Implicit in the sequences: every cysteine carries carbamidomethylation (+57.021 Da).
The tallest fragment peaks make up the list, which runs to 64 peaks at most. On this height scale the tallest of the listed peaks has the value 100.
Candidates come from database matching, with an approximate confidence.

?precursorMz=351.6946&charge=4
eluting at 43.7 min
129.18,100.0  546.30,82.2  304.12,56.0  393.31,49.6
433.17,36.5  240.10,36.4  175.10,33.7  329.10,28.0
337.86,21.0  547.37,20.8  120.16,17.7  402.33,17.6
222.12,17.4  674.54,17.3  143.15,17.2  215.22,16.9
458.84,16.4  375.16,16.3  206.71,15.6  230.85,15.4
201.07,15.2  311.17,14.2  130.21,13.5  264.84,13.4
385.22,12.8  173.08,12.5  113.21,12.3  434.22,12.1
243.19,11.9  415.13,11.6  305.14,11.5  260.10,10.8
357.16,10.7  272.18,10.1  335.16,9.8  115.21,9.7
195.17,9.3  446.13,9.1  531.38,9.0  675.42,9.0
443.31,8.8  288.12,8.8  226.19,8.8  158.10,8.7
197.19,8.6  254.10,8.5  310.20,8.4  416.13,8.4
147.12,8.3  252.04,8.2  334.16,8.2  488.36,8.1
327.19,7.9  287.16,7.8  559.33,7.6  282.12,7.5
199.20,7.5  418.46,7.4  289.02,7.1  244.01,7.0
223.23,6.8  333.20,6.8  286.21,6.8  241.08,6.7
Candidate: MKDILEKLEER
ID confidence: very high, 99%
PTMs: none
Calculated mass: 1402.7490 Da
Explained intensity: 37%
Backbone bonds with an ion: 9 of 10
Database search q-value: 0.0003
Annotated peaks:
y(1)-NH3	158.10
y(1)	175.10
b(2)	260.10
y(2)-H2O	286.21
y(2)	304.12
y(5)²⁺	337.86
b(3)	375.16
y(6)-H2O²⁺	393.31
y(6)²⁺	402.33
y(3)	433.17
y(3) isotope	434.22
y(7)²⁺	458.84
y(4)	546.30
y(4) isotope	547.37

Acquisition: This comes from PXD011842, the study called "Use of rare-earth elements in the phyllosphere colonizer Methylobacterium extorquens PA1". The sample was taken from Methylorubrum extorquens PA1. Conditions of this sample: strain: PA1; material: bacterial cells. The proteins were cleaved with trypsin. The spectra come from Orbitrap Fusion, and fragmentation was by HCD. The fragment scans are low resolution (about ±0.5 m/z).